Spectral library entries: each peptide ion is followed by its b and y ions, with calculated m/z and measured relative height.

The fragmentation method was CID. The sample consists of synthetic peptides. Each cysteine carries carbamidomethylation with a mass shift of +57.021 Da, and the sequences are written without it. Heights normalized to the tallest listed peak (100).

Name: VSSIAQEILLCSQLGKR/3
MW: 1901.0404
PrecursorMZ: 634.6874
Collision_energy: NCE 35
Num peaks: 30
187.108 2 b(2)
237.163 1 y(4)^2+
274.140 1 b(3)
301.193 1 y(5)^2+
344.709 1 y(6)^2+
360.235 1 y(3)
387.224 1 b(4)
424.724 1 y(7)^2+
458.261 1 b(5)
473.319 1 y(4)
481.266 1 y(8)^2+
537.808 2 y(9)^2+
586.320 1 b(6)
594.350 3 y(10)^2+
658.871 5 y(11)^2+
688.410 1 y(6)
722.901 22 y(12)^2+
758.419 53 y(13)^2+
814.961 13 y(14)^2+
828.446 1 b(8)
848.441 1 y(7)
858.477 100 y(15)^2+
864.472 1 b(16)^2+
901.993 36 y(16)^2+
941.530 1 b(9)
961.525 1 y(8)
1054.614 1 b(10)
1316.735 1 y(11)
1542.820 1 b(14)
1599.841 1 b(15)

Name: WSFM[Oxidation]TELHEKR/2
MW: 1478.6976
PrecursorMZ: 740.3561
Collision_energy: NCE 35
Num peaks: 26
274.119 5 b(2)
303.214 70 y(2)
406.225 1 y(6)^2+
421.187 4 b(3)
432.257 33 y(3)
456.749 3 y(7)^2+
524.732 1 b(8)^2+
530.266 9 y(8)^2+
568.222 11 b(4)
569.315 76 y(4)
589.253 2 b(9)^2+
603.800 100 y(9)^2+
647.316 61 y(10)^2+
653.300 7 b(10)^2+
669.270 10 b(5)
682.399 73 y(5)
798.313 5 b(6)
811.442 39 y(6)
911.397 9 b(7)
912.490 56 y(7)
1048.456 22 b(8)
1059.525 26 y(8)
1177.498 67 b(9)
1206.594 14 y(9)
1293.626 5 y(10)
1305.593 38 b(10)

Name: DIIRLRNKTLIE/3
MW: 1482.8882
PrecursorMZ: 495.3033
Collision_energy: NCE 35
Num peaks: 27
148.060 4 y(1)
229.118 2 b(2)
249.655 1 b(4)^2+
261.145 3 y(2)
302.189 1 y(5)^2+
306.197 1 b(5)^2+
342.202 1 b(3)
359.211 1 y(6)^2+
374.229 1 y(3)
384.248 2 b(6)^2+
437.261 100 y(7)^2+
475.276 1 y(4)
498.303 1 b(4)
505.317 2 b(8)^2+
555.841 12 b(9)^2+
571.854 1 y(9)^2+
603.371 3 y(5)
611.388 7 b(5)
612.383 20 b(10)^2+
628.396 3 y(10)^2+
668.925 48 b(11)^2+
684.938 1 y(11)^2+
717.414 1 y(6)
767.489 1 b(6)
881.532 1 b(7)
986.599 1 y(8)
1009.627 1 b(8)

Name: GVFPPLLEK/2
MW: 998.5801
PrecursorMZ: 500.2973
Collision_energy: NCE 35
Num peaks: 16
147.113 1 y(1)
157.097 2 b(2)
276.155 1 y(2)
300.192 1 y(5)^2+
304.166 19 b(3)
348.718 4 y(6)^2+
389.239 1 y(3)
401.218 1 b(4)
422.252 100 y(7)^2+
471.787 1 y(8)^2+
599.376 2 y(5)
611.355 1 b(6)
696.429 54 y(6)
724.439 1 b(7)
843.497 15 y(7)
853.482 1 b(8)